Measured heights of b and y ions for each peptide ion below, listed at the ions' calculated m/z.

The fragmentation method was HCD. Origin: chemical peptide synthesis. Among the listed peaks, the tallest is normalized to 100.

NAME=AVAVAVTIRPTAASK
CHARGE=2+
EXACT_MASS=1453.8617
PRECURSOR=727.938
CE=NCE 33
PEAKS
	peak_mz=1308.763 | rel_int=3 | label=b14
	peak_mz=1284.763 | rel_int=20 | label=y13
	peak_mz=1221.731 | rel_int=5 | label=b13
	peak_mz=1213.726 | rel_int=18 | label=y12
	peak_mz=1150.694 | rel_int=2 | label=b12
	peak_mz=1114.658 | rel_int=81 | label=y11
	peak_mz=1043.621 | rel_int=45 | label=y10
	peak_mz=944.552 | rel_int=47 | label=y9
	peak_mz=881.557 | rel_int=7 | label=b9
	peak_mz=843.505 | rel_int=13 | label=y8
	peak_mz=730.421 | rel_int=10 | label=y7
	peak_mz=692.420 | rel_int=4 | label=y14^2
	peak_mz=642.885 | rel_int=27 | label=y13^2
	peak_mz=612.372 | rel_int=2 | label=b7
	peak_mz=607.367 | rel_int=17 | label=y12^2
	peak_mz=574.320 | rel_int=10 | label=y6
	peak_mz=557.833 | rel_int=15 | label=y11^2
	peak_mz=522.314 | rel_int=7 | label=y10^2
	peak_mz=511.324 | rel_int=2 | label=b6
	peak_mz=472.780 | rel_int=2 | label=y9^2
	peak_mz=412.255 | rel_int=19 | label=b5
	peak_mz=376.219 | rel_int=2 | label=y4
	peak_mz=341.218 | rel_int=25 | label=b4
	peak_mz=305.182 | rel_int=4 | label=y3
	peak_mz=242.150 | rel_int=100 | label=b3
	peak_mz=234.145 | rel_int=21 | label=y2
	peak_mz=171.113 | rel_int=62 | label=b2
	peak_mz=147.113 | rel_int=12 | label=y1

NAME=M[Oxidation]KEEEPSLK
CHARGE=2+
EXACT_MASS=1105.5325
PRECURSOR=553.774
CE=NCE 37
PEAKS
	peak_mz=959.504 | rel_int=13 | label=y8
	peak_mz=847.350 | rel_int=9 | label=b7
	peak_mz=831.409 | rel_int=76 | label=y7
	peak_mz=760.318 | rel_int=1 | label=b6
	peak_mz=702.367 | rel_int=36 | label=y6
	peak_mz=663.265 | rel_int=16 | label=b5
	peak_mz=573.324 | rel_int=15 | label=y5
	peak_mz=534.223 | rel_int=5 | label=b4
	peak_mz=480.256 | rel_int=15 | label=y8^2
	peak_mz=444.282 | rel_int=100 | label=y4
	peak_mz=424.179 | rel_int=1 | label=b7^2
	peak_mz=405.180 | rel_int=15 | label=b3
	peak_mz=380.663 | rel_int=3 | label=b6^2
	peak_mz=347.229 | rel_int=11 | label=y3
	peak_mz=332.136 | rel_int=1 | label=b5^2
	peak_mz=276.138 | rel_int=21 | label=b2
	peak_mz=260.197 | rel_int=23 | label=y2
	peak_mz=147.113 | rel_int=49 | label=y1

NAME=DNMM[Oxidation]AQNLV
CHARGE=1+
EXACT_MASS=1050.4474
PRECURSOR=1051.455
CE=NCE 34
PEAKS
	peak_mz=934.376 | rel_int=14 | label=b8
	peak_mz=821.292 | rel_int=11 | label=b7
	peak_mz=707.249 | rel_int=12 | label=b6
	peak_mz=579.190 | rel_int=40 | label=b5
	peak_mz=508.153 | rel_int=60 | label=b4
	peak_mz=361.118 | rel_int=100 | label=b3
	peak_mz=231.170 | rel_int=5 | label=y2
	peak_mz=230.077 | rel_int=87 | label=b2

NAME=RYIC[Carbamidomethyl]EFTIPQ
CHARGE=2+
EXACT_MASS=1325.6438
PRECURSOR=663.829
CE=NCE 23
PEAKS
	peak_mz=1083.529 | rel_int=68 | label=b8
	peak_mz=1007.487 | rel_int=1 | label=y8
	peak_mz=970.445 | rel_int=6 | label=b7
	peak_mz=869.397 | rel_int=1 | label=b6
	peak_mz=722.329 | rel_int=1 | label=b5
	peak_mz=605.329 | rel_int=1 | label=y5
	peak_mz=593.286 | rel_int=1 | label=b4
	peak_mz=485.726 | rel_int=2 | label=b7^2
	peak_mz=433.256 | rel_int=1 | label=b3
	peak_mz=357.213 | rel_int=2 | label=y3
	peak_mz=244.129 | rel_int=100 | label=y2
	peak_mz=147.076 | rel_int=5 | label=y1

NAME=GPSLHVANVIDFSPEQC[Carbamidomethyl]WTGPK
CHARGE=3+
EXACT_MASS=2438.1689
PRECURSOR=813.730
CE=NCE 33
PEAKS
	peak_mz=1451.626 | rel_int=14 | label=y12
	peak_mz=1337.685 | rel_int=13 | label=b13
	peak_mz=1336.599 | rel_int=6 | label=y11
	peak_mz=1250.653 | rel_int=7 | label=b12
	peak_mz=1189.531 | rel_int=23 | label=y10
	peak_mz=1102.499 | rel_int=100 | label=y9
	peak_mz=1005.446 | rel_int=21 | label=y8
	peak_mz=988.557 | rel_int=14 | label=b10
	peak_mz=876.403 | rel_int=30 | label=y7
	peak_mz=875.473 | rel_int=58 | label=b9
	peak_mz=776.405 | rel_int=32 | label=b8
	peak_mz=748.345 | rel_int=25 | label=y6
	peak_mz=669.346 | rel_int=2 | label=b13^2
	peak_mz=662.362 | rel_int=13 | label=b7
	peak_mz=595.269 | rel_int=13 | label=y10^2
	peak_mz=591.325 | rel_int=21 | label=b6
	peak_mz=588.314 | rel_int=17 | label=y5
	peak_mz=551.753 | rel_int=83 | label=y9^2
	peak_mz=494.782 | rel_int=3 | label=b10^2
	peak_mz=492.257 | rel_int=12 | label=b5
	peak_mz=438.240 | rel_int=15 | label=b9^2
	peak_mz=402.235 | rel_int=26 | label=y4
	peak_mz=388.706 | rel_int=4 | label=b8^2
	peak_mz=374.676 | rel_int=1 | label=y6^2
	peak_mz=355.198 | rel_int=1 | label=b4
	peak_mz=301.187 | rel_int=27 | label=y3
	peak_mz=244.166 | rel_int=12 | label=y2
	peak_mz=242.114 | rel_int=4 | label=b3
	peak_mz=155.081 | rel_int=4 | label=b2
	peak_mz=147.113 | rel_int=3 | label=y1